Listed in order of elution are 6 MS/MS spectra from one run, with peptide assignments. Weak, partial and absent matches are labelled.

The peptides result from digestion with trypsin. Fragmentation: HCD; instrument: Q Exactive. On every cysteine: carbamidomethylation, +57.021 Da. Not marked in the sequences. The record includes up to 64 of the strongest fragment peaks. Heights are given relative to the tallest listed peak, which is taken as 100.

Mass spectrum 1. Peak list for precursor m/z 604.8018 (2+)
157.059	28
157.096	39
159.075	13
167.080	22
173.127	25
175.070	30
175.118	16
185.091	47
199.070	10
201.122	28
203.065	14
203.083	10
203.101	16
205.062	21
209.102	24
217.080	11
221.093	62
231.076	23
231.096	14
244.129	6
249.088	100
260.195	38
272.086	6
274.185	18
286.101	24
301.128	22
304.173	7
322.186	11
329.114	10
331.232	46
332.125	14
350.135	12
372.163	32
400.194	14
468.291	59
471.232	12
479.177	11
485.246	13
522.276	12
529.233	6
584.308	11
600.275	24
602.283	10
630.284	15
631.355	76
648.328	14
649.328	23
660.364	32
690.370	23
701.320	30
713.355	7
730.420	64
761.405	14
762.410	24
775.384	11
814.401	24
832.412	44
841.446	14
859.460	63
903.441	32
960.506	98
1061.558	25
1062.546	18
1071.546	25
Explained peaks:
* 175.118 = y1+
* 185.091 = b2-CH4SO+
* 221.093 = a2+
* 231.076 = b2-H2O+
* 249.088 = b2+
* 332.125 = b3-H2O+
* 350.135 = b3+
* 479.177 = b4+
* 522.276 = y9-H2O++
* 584.308 = y5-H2O+
* 730.420 = y6+
* 841.446 = y7-H2O+
* 859.460 = y7+
* 960.506 = y8+
* 1061.558 = y9+
Suggested sequence: M[Oxidation]TTEKGEQLR
Assignment confidence: 75%
Alternatives: n/a
Observed mass: 1207.589 Da

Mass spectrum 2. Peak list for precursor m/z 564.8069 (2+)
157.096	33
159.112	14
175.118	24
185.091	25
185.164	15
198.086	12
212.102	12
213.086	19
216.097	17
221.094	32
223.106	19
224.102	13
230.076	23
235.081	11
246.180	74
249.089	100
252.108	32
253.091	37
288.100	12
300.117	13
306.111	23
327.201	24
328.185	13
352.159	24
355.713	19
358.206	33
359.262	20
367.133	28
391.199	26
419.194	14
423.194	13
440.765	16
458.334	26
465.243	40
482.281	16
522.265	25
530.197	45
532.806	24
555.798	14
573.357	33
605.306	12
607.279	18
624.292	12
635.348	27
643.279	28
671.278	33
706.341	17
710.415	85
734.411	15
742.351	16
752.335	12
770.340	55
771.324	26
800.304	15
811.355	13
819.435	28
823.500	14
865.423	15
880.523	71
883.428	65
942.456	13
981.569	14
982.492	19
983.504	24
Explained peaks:
* 185.091 = b2-CH4SO+
* 221.094 = a2+
* 246.180 = y2+
* 249.089 = b2+
* 288.100 = b3-H2O+
* 306.111 = b3+
* 352.159 = VHD internal
* 359.262 = y3+
* 440.765 = y8++
* 465.243 = VHDI internal
* 482.281 = y9-H2O++
* 532.806 = prec-CH4SO++
* 555.798 = prec-H2O++
* 742.351 = a7+
* 752.335 = b7-H2O+
* 770.340 = b7+
* 819.435 = b8-CH4SO+
* 823.500 = y7+
* 865.423 = b8-H2O+
* 880.523 = y8+
* 883.428 = b8+
* 981.569 = y9+
* 982.492 = b9+
Suggested sequence: M[Oxidation]TGVHDILVK
Assignment confidence: 75%
Alternatives: n/a
Observed mass: 1127.599 Da

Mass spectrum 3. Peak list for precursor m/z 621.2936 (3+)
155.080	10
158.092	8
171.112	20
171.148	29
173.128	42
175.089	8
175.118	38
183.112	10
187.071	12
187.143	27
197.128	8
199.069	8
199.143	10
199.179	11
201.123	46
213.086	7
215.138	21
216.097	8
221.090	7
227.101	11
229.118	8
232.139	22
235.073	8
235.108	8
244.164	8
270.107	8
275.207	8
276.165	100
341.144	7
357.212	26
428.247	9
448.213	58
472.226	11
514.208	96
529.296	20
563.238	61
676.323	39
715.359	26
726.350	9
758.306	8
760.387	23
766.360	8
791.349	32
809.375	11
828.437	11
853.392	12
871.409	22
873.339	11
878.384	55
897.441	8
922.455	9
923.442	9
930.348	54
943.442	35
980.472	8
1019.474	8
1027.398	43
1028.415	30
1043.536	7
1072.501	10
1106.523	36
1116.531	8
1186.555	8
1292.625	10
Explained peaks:
* 158.092 = y1-NH3+
* 175.118 = y1+
* 216.097 = y4-NH3++
* 276.165 = y2+
* 341.144 = PEN internal
* 357.212 = b3+
* 448.213 = y4+
* 563.238 = y5+
* 676.323 = y6+
* 791.349 = y7+
* 871.409 = b8+
* 878.384 = y8+
* 1186.555 = b11+
Suggested sequence: KVEPENSSLSDLDGDTR
Assignment confidence: 90%
Alternatives: n/a
Mods: none | Explained intensity: 34% | Cleavages seen: 9 of 16 | Observed mass: 1860.859 Da | Residues whose order the peaks leave open: K1-E3, P4-S8, G14-D15
Looks chimeric with: VVNTLGEPIDGK/2 at m/z 621.34, with b2+ 199.143, y5+ 529.296, y7+ 715.359, y8+ 828.437, y10+ 1043.536

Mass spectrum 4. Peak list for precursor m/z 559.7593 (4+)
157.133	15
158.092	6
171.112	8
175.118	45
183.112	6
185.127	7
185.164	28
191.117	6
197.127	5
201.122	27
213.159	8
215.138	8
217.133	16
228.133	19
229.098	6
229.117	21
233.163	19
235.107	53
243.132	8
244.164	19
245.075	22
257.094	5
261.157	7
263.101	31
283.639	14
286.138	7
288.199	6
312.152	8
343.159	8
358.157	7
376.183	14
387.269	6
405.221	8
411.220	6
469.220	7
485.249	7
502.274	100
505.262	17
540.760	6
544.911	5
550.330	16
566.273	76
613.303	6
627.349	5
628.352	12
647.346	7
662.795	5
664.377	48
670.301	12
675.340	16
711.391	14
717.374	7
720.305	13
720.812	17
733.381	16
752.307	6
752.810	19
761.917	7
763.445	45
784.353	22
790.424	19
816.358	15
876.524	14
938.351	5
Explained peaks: no assignments
Suggested sequence: unidentified
Observed mass: 2235.008 Da

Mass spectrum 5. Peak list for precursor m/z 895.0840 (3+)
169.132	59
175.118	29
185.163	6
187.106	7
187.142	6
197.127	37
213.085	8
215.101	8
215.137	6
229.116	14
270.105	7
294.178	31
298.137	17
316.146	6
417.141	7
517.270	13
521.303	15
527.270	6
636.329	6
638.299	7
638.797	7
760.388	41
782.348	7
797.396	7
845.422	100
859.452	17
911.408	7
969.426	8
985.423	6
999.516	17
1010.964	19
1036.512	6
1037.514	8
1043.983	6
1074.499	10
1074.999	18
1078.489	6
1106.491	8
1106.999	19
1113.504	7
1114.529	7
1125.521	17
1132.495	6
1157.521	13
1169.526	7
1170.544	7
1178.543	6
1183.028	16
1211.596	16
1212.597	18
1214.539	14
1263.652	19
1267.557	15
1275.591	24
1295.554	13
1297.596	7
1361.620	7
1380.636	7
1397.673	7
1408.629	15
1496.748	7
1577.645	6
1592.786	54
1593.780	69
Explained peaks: no assignments
Suggested sequence: not identified
Observed mass: 2682.230 Da

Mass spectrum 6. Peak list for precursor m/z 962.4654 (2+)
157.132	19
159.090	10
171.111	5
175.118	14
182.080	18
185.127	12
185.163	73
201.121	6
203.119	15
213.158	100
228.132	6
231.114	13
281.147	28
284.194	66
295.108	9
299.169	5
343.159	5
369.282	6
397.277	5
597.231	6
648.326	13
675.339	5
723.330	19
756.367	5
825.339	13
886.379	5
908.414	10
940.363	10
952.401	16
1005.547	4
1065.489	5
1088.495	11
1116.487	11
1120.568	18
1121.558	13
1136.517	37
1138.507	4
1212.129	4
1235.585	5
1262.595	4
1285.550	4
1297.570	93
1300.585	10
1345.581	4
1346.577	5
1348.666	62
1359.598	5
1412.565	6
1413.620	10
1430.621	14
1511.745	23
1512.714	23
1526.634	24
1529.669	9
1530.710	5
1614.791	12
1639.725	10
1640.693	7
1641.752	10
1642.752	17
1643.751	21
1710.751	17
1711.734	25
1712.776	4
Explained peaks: no assignments
Suggested sequence: none found
Observed mass: 1922.916 Da